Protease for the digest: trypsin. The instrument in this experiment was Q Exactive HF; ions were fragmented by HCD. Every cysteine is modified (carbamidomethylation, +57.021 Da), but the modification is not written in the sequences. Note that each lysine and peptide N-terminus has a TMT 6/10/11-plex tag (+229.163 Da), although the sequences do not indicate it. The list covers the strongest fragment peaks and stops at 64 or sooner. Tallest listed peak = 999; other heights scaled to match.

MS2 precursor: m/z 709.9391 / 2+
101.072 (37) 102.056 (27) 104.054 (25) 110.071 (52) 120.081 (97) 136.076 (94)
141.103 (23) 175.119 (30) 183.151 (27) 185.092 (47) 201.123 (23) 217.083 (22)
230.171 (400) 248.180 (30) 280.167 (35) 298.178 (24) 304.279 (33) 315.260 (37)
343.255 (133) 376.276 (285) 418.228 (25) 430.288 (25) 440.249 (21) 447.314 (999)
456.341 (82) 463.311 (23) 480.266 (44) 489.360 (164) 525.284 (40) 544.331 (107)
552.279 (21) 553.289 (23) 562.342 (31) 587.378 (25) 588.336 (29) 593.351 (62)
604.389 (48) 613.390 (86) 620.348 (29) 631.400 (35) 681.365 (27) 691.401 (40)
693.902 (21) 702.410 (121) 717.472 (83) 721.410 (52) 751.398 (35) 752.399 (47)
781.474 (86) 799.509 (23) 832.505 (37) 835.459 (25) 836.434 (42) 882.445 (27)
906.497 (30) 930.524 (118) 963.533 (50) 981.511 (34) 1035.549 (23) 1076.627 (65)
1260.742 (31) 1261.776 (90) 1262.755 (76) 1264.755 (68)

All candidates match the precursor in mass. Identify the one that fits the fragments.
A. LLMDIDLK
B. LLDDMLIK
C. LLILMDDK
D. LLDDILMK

Candidate A.

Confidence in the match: confident
Assignments:
immonium M 104.05
intact tag 230.17
a1 315.26
b1 343.26
y1 376.28
b2 456.34
y2 489.36
b3 587.38
y3 604.39
b4 702.41
y4 717.47
y5 832.51
b6 930.52
y6 963.53
y7 1076.63
Likely co-fragmented peptide: GFPGYMYTDLATIYER, 3+, precursor 709.35. Ions: y1 175.12, b4 588.34, b5 751.40, y6 752.40, b6 882.45